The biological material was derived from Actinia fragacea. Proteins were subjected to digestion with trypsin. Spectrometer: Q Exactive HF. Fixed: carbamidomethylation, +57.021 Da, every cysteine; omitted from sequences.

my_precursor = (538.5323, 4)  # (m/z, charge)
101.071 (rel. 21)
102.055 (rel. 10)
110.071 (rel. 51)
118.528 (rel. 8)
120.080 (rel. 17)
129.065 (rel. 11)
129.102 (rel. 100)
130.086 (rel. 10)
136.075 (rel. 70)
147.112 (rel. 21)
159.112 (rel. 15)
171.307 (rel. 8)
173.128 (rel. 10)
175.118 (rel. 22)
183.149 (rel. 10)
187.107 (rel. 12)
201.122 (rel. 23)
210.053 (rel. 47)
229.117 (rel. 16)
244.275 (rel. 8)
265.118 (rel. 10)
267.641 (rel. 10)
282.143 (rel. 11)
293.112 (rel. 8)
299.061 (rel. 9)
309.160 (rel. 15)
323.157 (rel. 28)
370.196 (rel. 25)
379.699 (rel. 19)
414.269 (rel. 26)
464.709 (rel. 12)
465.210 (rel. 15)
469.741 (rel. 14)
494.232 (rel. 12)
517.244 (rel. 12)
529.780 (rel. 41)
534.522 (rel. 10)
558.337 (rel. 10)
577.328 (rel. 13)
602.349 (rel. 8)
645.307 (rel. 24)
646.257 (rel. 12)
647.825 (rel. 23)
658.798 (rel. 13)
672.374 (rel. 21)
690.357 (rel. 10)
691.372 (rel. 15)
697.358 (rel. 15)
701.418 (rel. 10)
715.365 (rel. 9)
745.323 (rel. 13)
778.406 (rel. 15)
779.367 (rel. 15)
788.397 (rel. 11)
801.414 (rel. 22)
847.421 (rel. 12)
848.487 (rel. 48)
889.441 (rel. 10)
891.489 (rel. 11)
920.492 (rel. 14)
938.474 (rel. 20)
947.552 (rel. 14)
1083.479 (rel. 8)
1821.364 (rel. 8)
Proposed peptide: HIHEQLVDLQHENAALQR [confident, 99%]
Modified residues: none | Error: +0.9 ppm | Matched intensity: 30% | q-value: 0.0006 | Protein: Major antigen-like (LOC116302483, A0A6P8IMP2)
Identified fragments: 101.07: immonium Q; 102.06: immonium E; 110.07: immonium H; 175.12: y(1); 323.16: b(5)²⁺; 370.20: b(3)-H2O; 379.70: b(6)²⁺; 469.74: y(8)²⁺; 494.23: DLQH internal; 517.24: b(4); 558.34: y(5); 645.31: b(5); 647.83: y(11)²⁺; 672.37: y(6); 697.36: y(12)²⁺; 801.41: y(7); 938.47: y(8)